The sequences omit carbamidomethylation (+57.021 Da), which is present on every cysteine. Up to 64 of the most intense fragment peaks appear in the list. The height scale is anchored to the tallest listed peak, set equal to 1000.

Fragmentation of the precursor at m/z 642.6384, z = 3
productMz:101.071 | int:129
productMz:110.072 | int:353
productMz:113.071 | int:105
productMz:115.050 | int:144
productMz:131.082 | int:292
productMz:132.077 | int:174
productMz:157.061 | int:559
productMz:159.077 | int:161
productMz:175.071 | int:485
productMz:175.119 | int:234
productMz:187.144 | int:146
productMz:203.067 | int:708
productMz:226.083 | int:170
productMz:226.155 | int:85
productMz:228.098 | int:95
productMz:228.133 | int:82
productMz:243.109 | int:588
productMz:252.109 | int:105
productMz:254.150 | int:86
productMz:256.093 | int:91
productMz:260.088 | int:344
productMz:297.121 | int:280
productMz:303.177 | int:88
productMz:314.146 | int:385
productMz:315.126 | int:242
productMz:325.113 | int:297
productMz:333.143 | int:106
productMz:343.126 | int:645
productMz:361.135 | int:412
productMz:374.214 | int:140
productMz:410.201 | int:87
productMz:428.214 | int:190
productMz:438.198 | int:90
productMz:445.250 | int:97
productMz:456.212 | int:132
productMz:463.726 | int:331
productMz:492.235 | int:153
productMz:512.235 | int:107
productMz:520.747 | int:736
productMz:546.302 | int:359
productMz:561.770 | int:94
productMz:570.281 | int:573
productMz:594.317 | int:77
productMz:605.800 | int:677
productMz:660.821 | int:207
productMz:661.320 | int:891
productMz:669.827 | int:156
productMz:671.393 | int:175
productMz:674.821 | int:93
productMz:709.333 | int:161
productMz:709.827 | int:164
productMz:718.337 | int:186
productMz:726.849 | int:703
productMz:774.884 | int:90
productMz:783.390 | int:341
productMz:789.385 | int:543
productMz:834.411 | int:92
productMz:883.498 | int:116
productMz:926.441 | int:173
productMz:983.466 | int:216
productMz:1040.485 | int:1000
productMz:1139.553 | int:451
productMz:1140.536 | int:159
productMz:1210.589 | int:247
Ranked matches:
1. SDGTINQAVGGHQDTAAGAR - 99%
Molecular formula: C76H124N28O31
Precursor error: -2.8 ppm
Share of listed intensity explained: 78%
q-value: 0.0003
Neutral mass: 1924.893 Da
Fragment assignments:
| m/z | ion |
|---|---|
| 101.07 | Imm-Q |
| 110.07 | Imm-H |
| 115.05 | GG internal |
| 131.08 | GT-CO internal |
| 159.08 | GT internal |
| 175.07 | a2 |
| 175.12 | y1 |
| 203.07 | b2 |
| 228.13 | IN internal |
| 243.11 | NQ internal |
| 252.11 | GGH internal |
| 260.09 | b3 |
| 303.18 | y3 |
| 314.15 | NQA internal |
| 343.13 | b4-H2O |
| 361.14 | b4 |
| 374.21 | y4 |
| 445.25 | y5 |
| 456.21 | b5-H2O |
| 463.73 | y9²⁺ |
| 492.24 | y10²⁺ |
| 512.24 | y11-NH3²⁺ |
| 520.75 | y11²⁺ |
| 546.30 | y6 |
| 561.77 | y12-NH3²⁺ |
| 570.28 | y12²⁺ |
| 605.80 | y13²⁺ |
| 660.82 | y14-H2O²⁺ |
| 661.32 | y7 |
| 669.83 | y14²⁺ |
| 718.34 | y15-NH3²⁺ |
| 726.85 | y15²⁺ |
| 774.88 | y16-NH3²⁺ |
| 783.39 | y16²⁺ |
| 789.39 | y8 |
| 926.44 | y9 |
| 983.47 | y10 |
| 1040.49 | y11 |
| 1139.55 | y12 |
| 1210.59 | y13 |

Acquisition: The digest was prepared with trypsin. MS2 spectra: HCD, acquired on Q Exactive HF.